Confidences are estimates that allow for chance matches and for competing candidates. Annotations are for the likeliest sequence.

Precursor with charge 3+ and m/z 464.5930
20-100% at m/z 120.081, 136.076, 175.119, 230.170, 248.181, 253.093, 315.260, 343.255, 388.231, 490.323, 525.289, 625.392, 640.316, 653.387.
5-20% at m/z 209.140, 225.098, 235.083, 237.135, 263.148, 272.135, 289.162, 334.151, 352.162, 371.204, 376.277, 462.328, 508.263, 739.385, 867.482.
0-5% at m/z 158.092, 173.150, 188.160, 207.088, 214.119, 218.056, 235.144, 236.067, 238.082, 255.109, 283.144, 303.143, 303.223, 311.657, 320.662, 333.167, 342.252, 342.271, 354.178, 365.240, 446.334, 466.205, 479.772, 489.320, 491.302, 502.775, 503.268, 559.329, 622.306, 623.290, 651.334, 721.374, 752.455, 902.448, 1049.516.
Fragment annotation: y_1 at 175.119; y_2 at 289.162; y_3 at 388.231; y_4 at 525.289; y_4++ at 263.148; y_5 at 640.316; y_5++ at 320.662; y_6 at 739.385; y_7 at 902.448; y_8 at 1049.516; b_1 at 343.255; b_2 at 490.323; b_3 at 653.387; b_4 at 752.455; b_5 at 867.482; b_6++ at 502.775; y_1-NH3 at 158.092; y_2-NH3 at 272.135; y_3-NH3 at 371.204; y_4-NH3 at 508.263; y_5-H2O at 622.306; y_5-NH3 at 623.290; y_5-H2O++ at 311.657; y_6-H2O at 721.374; a_1 at 315.260; a_2 at 462.328; a_3 at 625.392; HV-CO internal at 209.140; VN internal at 214.119; DH-CO internal at 225.098; HV internal at 237.135; DH internal at 253.093; VDH internal at 352.162; DHVN internal at 466.205; imm(F) at 120.081; imm(Y) at 136.076; cleaved tag at 230.170
Peptide matches:
1) (tmt)-IFYVDHVNR - 99%
PTMs: a TMT 6/10/11-plex tag on the N-terminus; Molecular formula: C62[13C]4H99N16[15N]O16; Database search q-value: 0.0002; Source protein: HECT-type E3 ubiquitin transferase (Hecw2, D4ADD3); Location: 829-837; Observed mass: 1390.757 Da; Order not fixed by the main ion series: none

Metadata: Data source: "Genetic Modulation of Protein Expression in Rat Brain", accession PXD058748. The sample under study is from Rattus norvegicus. Sample conditions: material: whole brain. The protein sample was treated with trypsin for digestion. How were the spectra acquired? On Orbitrap Fusion, using HCD.